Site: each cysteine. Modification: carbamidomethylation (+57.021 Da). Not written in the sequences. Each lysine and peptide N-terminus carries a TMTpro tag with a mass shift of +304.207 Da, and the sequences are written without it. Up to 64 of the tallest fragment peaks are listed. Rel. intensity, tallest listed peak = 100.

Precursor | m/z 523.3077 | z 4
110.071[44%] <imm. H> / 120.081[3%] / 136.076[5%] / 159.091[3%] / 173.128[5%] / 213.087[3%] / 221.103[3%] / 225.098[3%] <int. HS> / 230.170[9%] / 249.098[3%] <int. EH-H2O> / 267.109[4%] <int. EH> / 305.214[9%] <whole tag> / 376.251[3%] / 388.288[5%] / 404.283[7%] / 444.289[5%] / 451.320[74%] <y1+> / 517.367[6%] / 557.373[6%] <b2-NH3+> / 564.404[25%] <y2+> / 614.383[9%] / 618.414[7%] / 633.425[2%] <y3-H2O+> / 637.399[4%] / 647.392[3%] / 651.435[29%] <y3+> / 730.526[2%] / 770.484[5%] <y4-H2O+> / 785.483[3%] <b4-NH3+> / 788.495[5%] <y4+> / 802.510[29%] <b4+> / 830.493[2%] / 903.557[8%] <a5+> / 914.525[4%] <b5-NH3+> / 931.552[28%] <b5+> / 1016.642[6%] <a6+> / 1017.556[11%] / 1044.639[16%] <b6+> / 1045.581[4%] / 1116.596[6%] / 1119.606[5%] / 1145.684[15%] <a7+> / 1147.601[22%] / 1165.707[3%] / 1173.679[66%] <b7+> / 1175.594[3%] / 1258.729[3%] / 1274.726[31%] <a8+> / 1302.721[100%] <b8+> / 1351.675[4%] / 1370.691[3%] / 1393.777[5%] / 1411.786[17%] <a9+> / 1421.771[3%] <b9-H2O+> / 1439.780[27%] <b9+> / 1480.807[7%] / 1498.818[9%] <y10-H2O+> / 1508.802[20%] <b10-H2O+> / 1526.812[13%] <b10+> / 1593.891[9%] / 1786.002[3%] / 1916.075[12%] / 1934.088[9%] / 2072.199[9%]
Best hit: RILDEIEEHSIK - confident
Molecular formula: C80[13C]14H158N20[15N]4O28 | Error: -0.6 ppm | Share of listed intensity explained: 75% | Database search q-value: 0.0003 | Source protein: Septin-2 (Septin2, P42208) | Protein positions: 198-209 | Organism: Mus musculus | Order not shown by the fragments: R1-D4

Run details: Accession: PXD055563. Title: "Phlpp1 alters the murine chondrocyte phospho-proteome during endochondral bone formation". The specimen is from Mus musculus. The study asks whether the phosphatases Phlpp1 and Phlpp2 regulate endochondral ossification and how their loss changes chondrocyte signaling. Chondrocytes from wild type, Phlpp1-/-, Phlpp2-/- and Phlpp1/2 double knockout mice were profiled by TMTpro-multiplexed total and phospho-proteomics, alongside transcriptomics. Sample details: material: chondrocytes; extract: total protein (unenriched); fraction: 02. The digest was prepared with trypsin. Which instrument? Orbitrap Fusion Lumos.